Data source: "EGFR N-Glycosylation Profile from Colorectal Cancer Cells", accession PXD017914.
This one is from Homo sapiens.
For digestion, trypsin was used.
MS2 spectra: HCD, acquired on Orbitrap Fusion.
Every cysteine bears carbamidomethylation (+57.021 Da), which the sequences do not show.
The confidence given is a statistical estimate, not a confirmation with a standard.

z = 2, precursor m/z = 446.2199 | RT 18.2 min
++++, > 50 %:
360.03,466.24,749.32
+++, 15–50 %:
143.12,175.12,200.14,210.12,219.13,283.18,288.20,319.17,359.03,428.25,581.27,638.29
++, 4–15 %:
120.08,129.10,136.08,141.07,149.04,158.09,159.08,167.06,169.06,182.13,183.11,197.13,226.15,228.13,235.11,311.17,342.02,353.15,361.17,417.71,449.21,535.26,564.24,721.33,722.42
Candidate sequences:
  [+26.0157]-GNLDGFSR (0.40)
Observed mass: 890.425 Da
Fragment assignments:
ion	m/z
F immonium	120.08
y1-NH3	158.09
y1	175.12
a3	283.18
b3	311.17
y4-NH3	449.21
y4	466.24
y5-NH3	564.24
y5	581.27